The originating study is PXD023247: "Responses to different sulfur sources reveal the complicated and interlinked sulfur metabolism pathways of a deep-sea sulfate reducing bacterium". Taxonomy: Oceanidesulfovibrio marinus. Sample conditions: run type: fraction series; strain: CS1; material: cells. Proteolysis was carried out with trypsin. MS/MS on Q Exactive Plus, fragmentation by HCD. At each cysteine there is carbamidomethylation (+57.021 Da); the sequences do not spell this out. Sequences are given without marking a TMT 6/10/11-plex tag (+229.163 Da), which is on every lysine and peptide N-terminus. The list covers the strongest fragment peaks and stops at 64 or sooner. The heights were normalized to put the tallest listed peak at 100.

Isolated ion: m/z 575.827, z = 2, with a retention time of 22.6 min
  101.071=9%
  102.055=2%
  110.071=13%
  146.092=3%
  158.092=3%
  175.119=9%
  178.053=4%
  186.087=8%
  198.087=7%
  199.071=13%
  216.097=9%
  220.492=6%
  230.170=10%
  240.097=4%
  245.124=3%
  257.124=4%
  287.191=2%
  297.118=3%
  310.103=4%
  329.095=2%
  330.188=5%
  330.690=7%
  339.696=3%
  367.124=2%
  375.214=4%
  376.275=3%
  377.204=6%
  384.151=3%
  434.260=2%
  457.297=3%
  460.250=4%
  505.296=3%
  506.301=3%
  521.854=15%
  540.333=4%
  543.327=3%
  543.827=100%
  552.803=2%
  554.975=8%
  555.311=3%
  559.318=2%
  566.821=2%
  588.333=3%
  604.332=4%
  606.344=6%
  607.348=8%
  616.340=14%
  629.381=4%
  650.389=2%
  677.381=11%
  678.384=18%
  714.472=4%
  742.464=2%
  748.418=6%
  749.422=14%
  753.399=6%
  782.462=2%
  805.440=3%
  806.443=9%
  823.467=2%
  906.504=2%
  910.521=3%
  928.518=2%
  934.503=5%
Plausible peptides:
1. GSLAAIM(ox)SR - good, 90%
Chemical formula: C45[13C]4H88N13[15N]O15S | Matched intensity: 33% | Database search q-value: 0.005 | From protein: Phenylalanine--tRNA ligase alpha subunit (pheS, A0ABX6NIE3) | Residues: 42-50 | Species: Oceanidesulfovibrio marinus | Measured neutral mass: 1149.639 Da | Order not shown by the fragments: S2-A5, M7-S8
Ions assigned:
mz,ion
158.092,y1-NH3
175.119,y1
230.170,cleaved tag
245.124,y2-NH3
287.191,b1
540.333,b4-H2O
543.827,p-CH4SO^2
566.821,p-H2O^2
629.381,b5
714.472,a6
742.464,b6
Further peaks fit a co-eluting peptide: AVGM(ox)LEQHGVGVER, 3+, precursor 576.31. Ions: b3 457.297, y4 460.250, y5 559.318, b4 604.332, y6 616.340, y7 753.399